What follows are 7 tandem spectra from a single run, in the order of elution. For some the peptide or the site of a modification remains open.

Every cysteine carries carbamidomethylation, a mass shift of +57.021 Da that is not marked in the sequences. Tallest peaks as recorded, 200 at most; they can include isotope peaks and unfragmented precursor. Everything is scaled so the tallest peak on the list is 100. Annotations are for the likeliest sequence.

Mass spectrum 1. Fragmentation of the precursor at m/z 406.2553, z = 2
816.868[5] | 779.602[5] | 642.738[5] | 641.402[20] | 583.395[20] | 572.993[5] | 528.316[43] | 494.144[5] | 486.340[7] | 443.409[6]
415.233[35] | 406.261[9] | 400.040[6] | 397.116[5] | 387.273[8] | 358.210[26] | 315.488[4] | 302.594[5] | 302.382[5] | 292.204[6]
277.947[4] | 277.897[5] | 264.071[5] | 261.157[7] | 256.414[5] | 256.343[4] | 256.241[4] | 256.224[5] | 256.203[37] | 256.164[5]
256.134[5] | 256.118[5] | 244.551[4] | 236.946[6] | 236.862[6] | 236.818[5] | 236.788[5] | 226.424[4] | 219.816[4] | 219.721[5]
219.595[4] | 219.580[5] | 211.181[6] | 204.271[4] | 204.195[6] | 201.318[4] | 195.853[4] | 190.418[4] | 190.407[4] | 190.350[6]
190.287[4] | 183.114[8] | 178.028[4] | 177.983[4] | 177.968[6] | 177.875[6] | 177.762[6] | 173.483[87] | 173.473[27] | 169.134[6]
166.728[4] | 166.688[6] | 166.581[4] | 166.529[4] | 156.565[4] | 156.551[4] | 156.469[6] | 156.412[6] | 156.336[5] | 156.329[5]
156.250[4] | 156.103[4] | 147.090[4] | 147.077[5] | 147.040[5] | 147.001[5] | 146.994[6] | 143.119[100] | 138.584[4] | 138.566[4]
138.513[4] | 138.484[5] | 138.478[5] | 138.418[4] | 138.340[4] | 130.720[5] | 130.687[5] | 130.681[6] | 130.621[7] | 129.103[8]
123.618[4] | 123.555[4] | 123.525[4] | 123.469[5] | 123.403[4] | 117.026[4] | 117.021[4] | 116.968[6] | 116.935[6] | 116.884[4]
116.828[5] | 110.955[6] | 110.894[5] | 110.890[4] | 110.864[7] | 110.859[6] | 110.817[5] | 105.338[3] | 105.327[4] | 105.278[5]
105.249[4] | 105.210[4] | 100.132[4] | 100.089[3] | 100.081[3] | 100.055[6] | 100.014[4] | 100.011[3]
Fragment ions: [(387.273, "y3 +LVR"), (486.340, "y4 +V"), (583.395, "y5 +P"), (292.204, "y5++")]
Sequence: EVPVLVR
Confidence in the match: good
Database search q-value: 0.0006

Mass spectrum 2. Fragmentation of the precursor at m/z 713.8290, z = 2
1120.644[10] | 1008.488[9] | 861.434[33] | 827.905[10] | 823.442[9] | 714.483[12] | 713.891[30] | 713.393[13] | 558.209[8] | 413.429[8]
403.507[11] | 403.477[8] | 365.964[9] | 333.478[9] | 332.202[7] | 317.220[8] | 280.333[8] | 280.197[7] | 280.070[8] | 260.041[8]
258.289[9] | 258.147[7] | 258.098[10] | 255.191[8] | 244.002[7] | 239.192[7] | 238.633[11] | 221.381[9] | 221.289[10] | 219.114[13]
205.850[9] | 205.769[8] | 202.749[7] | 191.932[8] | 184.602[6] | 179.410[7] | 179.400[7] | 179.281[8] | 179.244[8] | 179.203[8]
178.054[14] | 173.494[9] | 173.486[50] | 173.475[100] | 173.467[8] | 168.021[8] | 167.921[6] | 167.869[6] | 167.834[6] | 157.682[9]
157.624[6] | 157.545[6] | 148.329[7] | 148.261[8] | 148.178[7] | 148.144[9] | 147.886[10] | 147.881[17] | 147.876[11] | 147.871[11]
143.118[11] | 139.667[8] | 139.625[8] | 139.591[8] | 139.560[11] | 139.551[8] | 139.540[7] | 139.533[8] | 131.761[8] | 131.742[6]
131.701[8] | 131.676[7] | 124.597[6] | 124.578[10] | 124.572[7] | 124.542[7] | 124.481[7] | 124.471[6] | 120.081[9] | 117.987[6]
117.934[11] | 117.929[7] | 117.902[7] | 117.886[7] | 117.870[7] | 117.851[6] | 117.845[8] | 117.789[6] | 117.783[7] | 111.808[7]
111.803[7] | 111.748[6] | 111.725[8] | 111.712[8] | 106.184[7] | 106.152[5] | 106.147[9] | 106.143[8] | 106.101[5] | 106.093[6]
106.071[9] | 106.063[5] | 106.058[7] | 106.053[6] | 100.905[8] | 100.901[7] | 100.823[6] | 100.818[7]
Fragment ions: [(317.220, "y3 +LGK"), (861.434, "y9"), (219.114, "b2 +FA"), (120.081, "immonium F")]
Sequence: FAAEM(ox)GGSLDDLGK
Confidence in the match: tentative

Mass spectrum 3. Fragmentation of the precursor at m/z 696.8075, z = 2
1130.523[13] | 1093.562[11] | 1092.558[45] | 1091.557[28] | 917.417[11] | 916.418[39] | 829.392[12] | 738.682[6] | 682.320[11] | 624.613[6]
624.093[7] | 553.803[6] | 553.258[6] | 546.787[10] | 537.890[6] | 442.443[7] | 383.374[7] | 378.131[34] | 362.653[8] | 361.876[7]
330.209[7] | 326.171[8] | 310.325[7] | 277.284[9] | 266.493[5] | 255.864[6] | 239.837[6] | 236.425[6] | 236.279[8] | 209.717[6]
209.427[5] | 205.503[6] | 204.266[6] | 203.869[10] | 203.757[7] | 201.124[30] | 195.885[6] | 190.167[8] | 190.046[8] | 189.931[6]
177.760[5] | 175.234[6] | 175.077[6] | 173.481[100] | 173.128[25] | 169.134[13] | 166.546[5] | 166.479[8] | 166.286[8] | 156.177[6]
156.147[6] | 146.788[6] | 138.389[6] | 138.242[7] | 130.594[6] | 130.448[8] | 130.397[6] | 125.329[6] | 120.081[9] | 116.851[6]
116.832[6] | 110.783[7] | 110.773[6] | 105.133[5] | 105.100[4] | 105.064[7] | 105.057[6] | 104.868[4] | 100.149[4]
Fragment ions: [(682.320, "y6"), (829.392, "y7 +F"), (916.418, "y8 +S"), (1130.523, "y10 +DV"), (378.131, "b3 +FDD"), (120.081, "immonium F"), (917.417, "y8 isotope")]
Sequence: FDDVSFAYGESR
Confidence in the match: good
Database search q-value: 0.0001

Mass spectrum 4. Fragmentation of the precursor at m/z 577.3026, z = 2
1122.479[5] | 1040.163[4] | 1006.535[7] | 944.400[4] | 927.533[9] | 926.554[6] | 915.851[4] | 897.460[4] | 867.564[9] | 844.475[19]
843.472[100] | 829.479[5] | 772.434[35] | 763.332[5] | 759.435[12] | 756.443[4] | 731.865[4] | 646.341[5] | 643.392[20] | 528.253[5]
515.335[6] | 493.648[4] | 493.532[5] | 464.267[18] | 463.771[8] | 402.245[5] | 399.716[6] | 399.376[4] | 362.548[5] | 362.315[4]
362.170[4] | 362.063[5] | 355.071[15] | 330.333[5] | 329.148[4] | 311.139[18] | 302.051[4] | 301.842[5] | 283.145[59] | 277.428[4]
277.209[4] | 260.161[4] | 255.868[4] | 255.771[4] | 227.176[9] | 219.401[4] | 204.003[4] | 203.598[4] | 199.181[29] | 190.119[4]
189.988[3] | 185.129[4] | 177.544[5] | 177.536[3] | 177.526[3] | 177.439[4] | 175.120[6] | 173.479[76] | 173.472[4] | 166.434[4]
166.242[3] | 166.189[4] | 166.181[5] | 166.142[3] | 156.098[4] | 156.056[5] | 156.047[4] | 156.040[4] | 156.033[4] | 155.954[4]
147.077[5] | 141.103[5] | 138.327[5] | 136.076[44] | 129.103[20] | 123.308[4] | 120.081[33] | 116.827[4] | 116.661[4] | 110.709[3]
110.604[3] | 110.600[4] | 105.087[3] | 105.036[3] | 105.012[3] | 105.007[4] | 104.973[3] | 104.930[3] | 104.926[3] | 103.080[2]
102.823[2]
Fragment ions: [(175.120, "y1 +R"), (402.245, "y3 +VQ"), (515.335, "y4 +L"), (643.392, "y5 +Q"), (772.434, "y6 +E"), (843.472, "y7 +A"), (1006.535, "y8 +Y"), (311.139, "b2 +FY"), (283.145, "a2"), (329.148, "int(AEQ)"), (120.081, "immonium F"), (136.076, "immonium Y"), (844.475, "y7 isotope")]
Sequence: FYAEQLVQR
Confidence in the match: firm
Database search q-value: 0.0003

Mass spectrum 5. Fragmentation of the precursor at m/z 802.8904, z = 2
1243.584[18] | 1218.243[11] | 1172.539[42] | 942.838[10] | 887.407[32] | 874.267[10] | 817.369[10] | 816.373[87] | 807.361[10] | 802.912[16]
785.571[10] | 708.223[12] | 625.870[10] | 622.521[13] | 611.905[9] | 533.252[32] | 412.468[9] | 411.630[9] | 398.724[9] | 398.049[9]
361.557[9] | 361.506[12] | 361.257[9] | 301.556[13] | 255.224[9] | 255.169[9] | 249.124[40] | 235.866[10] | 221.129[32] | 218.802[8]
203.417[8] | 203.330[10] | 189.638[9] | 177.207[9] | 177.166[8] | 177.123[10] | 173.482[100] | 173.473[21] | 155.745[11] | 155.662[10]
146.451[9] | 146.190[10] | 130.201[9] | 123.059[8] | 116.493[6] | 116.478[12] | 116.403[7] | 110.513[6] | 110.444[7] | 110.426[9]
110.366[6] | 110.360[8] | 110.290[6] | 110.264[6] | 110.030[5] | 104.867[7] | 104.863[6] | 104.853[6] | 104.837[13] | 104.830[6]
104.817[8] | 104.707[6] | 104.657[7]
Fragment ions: [(533.252, "y4"), (816.373, "y7 +PAD"), (887.407, "y8 +A"), (1172.539, "y11 +GDL"), (1243.584, "y12 +A"), (249.124, "b2 +TF"), (221.129, "a2")]
Sequence: TFIAGDLAPADTPCR
Confidence in the match: good
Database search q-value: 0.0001

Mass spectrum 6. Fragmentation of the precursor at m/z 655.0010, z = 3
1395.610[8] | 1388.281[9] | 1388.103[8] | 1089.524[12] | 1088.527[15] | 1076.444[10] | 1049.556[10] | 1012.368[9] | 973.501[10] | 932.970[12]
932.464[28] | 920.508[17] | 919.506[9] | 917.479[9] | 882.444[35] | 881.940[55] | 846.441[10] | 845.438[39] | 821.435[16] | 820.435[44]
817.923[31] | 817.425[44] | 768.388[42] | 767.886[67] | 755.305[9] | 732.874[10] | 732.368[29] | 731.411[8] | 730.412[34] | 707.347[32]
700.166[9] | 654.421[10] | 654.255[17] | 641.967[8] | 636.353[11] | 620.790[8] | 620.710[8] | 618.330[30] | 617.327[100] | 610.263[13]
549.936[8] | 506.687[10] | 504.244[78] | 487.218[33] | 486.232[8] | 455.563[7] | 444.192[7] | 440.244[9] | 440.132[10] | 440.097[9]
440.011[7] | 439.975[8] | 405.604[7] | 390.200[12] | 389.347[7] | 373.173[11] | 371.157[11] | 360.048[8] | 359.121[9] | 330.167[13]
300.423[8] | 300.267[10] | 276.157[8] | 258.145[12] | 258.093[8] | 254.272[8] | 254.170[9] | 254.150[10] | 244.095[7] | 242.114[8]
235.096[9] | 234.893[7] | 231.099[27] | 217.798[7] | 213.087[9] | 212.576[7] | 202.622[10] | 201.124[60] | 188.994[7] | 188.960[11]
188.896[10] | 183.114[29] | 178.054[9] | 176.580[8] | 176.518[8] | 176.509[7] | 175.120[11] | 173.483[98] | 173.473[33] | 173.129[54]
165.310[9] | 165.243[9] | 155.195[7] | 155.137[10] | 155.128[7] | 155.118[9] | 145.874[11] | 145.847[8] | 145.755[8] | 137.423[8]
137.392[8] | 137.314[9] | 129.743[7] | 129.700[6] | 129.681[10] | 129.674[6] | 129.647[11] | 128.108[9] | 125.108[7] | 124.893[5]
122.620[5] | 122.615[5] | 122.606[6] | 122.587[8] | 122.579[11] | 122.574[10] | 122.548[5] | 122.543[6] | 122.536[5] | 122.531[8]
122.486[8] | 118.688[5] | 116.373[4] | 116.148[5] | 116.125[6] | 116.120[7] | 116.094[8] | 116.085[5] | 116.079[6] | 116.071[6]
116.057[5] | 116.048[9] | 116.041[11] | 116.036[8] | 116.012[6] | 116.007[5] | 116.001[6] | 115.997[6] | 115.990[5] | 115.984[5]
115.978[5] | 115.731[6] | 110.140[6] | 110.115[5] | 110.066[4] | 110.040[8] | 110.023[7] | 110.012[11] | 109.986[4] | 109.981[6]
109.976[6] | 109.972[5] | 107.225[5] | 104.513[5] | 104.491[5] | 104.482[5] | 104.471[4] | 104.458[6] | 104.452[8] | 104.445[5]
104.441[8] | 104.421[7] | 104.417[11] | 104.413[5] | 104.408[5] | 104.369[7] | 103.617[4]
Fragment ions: [(175.120, "y1 +R"), (636.353, "y5"), (732.368, "y12++"), (767.886, "y13++ +A"), (817.425, "y14++ +V"), (881.940, "y15++ +E"), (932.464, "y16++ +T"), (201.124, "b2 +VT"), (330.167, "b3 +E"), (183.114, "b2-H2O"), (173.129, "a2"), (732.874, "y12++ isotope"), (768.388, "y13++ isotope"), (817.923, "y14++ isotope"), (882.444, "y15++ isotope"), (932.970, "y16++ isotope")]
Sequence: VTEVANAEELRDIYGQR
Confidence in the match: good
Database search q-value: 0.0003

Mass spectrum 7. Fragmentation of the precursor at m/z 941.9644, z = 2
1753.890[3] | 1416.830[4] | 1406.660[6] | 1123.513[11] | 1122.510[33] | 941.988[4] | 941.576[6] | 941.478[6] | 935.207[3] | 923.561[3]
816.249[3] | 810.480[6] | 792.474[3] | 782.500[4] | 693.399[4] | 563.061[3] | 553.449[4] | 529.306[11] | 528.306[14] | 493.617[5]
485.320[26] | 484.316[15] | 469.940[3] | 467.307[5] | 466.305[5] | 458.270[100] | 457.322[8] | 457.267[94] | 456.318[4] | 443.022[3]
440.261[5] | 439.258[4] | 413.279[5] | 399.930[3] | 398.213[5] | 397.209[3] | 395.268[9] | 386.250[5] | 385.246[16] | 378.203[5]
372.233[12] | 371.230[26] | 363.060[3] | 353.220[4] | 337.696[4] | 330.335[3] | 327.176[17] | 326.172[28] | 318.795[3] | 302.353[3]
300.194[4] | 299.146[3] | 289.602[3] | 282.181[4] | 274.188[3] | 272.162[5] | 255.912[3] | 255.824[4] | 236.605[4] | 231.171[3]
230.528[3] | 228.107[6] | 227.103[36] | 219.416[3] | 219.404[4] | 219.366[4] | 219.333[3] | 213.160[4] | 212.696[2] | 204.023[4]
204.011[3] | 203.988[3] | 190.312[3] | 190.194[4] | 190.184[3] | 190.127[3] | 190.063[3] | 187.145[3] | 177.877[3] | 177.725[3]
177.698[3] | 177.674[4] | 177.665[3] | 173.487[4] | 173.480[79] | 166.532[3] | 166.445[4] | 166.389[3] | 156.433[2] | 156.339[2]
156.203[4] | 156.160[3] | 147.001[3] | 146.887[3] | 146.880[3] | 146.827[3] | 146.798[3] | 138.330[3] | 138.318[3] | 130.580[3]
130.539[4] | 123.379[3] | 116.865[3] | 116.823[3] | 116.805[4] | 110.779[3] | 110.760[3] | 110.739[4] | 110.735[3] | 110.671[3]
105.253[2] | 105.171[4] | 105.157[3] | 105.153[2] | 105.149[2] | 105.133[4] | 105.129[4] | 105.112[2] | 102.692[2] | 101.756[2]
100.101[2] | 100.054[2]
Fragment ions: [(274.188, "y2 +VR"), (1122.510, "y10"), (1406.660, "y13 +GNL"), (378.203, "b3 +TLY"), (187.145, "a2"), (1123.513, "y10 isotope")]
Sequence: TLYVGNLPFSASEDDVR
Confidence in the match: good
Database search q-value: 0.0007

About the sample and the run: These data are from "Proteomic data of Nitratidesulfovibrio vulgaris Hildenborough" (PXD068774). The analysed material came from Nitratidesulfovibrio vulgaris str. Hildenborough. Cell pellets freeze-thaw lysed, deoxycholate, DTT/IAA, in-solution trypsin digestion, BSA spike, C18 ziptip desalting; nanoLC C18 120-min gradient, Orbitrap Fusion positive mode, CID MS2 in ion trap, label-free. Conditions of this sample: strain: Hildenborough DSM 644; material: whole cell pellet; treatment: no sulfamethoxazole; dose: 0 µM; medium: hydrogen, acetate, sulfate; time: day 31, late stationary phase; extract: tryptic digest of crude extract. The proteins had been digested by trypsin. Run on Orbitrap Fusion, fragmented with HCD.